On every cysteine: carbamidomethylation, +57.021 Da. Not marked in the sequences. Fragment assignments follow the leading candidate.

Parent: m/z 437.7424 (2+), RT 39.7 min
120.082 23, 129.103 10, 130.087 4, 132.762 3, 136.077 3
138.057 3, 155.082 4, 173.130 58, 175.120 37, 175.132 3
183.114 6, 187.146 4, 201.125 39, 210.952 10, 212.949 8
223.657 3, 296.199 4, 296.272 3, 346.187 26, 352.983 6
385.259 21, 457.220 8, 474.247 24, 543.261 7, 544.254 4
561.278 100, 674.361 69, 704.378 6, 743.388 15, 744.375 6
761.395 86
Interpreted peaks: y1 +R at 175.12, y3 +GN at 346.19, y4 +Q at 474.25, y5 +S at 561.28, y6 +L at 674.36, y7 +S at 761.40, b2 +IS at 201.13, y4-17 at 457.22, y5-18 at 543.26, y5-17 at 544.25, y7-18 at 743.39, y7-17 at 744.38, b2-18 at 183.11, b3-18 at 296.20, a2 at 173.13
Ranking:
1) ISLSQGNR	secure
Calculated monoisotopic mass: 873.4668 Da | Precursor mass error: +3.9 ppm | Matched intensity: 81% | Backbone bonds with an ion: 6 of 7 | Protein: Annexin A11 (ANXA11, P50995) | Position in protein: 339-346 | Species: Homo sapiens | Measured neutral mass: 873.470 Da

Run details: The material is from Homo sapiens. MS/MS fragmentation: HCD.